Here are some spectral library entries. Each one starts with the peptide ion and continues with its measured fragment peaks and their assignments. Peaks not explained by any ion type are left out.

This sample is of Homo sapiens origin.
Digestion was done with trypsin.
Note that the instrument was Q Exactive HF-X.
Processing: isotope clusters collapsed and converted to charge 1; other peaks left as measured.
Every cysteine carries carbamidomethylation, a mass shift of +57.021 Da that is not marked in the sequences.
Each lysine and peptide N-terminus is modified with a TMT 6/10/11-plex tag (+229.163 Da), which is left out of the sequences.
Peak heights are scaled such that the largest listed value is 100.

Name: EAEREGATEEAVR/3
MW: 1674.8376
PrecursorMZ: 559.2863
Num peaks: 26
102.055 31 imm(E)
112.087 18 imm(R-NH3)
158.093 21 y1-NH3
175.119 100 y1
230.171 23 tag ion
257.162 11 y2-NH3
274.188 6 y2
331.219 6 a1
345.225 33 y3
359.214 13 b1
402.256 4 a2
430.251 18 b2
474.268 27 y4
531.299 8 a3
603.311 20 y5
687.401 8 a4
698.369 18 b4-NH3
704.360 27 y6
715.394 15 b4
775.397 9 y7
827.413 5 b5-NH3
832.420 11 y8
884.431 5 b6-NH3
961.461 6 y9
1073.545 9 b8
1202.589 46 b9
Match probability: 99%

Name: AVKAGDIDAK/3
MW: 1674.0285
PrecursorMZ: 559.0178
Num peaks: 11
230.171 100 tag ion
273.213 7 a1
301.208 12 b1
372.282 10 a2
376.277 19 y1
400.277 22 b2
447.314 31 y2
562.341 7 y3
675.425 12 y4
757.535 4 b3
1000.621 35 b6
Match probability: 99%

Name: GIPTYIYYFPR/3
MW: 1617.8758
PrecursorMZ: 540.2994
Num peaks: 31
112.087 2 imm(R-NH3)
120.081 9 imm(F)
136.076 100 imm(Y)
158.093 4 y1-NH3
175.120 12 y1
230.171 10 tag ion
249.161 7 internal YI-CO
255.146 31 y2-NH3
272.173 14 y2
277.156 5 internal YI
283.145 4 y4-NH3++
287.193 16 b1
299.140 13 internal YY-CO
311.140 1 internal YF
327.135 6 internal YY
372.282 23 a2
400.277 57 b2
402.215 8 y3-NH3
419.241 15 y3
440.219 2 internal YIY
497.329 2 b3
570.383 8 a4
580.367 27 b4-H2O
582.305 28 y4
598.378 33 b4
733.447 17 a5
743.431 4 b5-H2O
745.370 16 y5
761.442 20 b5
858.454 3 y6
874.526 3 b6
Match probability: 99%

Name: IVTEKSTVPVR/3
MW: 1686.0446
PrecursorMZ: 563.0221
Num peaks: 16
112.087 5 imm(R-NH3)
158.093 8 y1-NH3
175.119 55 y1
230.171 100 tag ion
257.162 4 y2-NH3
315.260 12 a1
343.255 16 b1
354.215 12 y3-NH3
371.241 10 y3
442.324 8 b2
550.340 4 b6-NH3++
1015.649 6 y7
1029.674 5 b5
1189.758 8 a7
1199.744 6 b7-H2O
1217.754 28 b7
Match probability: 99%

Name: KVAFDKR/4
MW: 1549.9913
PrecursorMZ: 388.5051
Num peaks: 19
112.087 3 imm(R-NH3)
120.081 8 imm(F)
158.093 4 y1-NH3
175.119 16 y1
230.171 48 tag ion
515.352 3 y2-NH3
532.378 100 y2
559.434 7 a1
587.430 7 b1
658.503 8 a2
686.498 9 b2
729.541 5 a3
757.536 16 b3
865.513 8 y5
876.609 4 a4
904.604 5 b4
964.580 3 y6
1019.631 39 b5
1551.002 18 prec
Match probability: 99%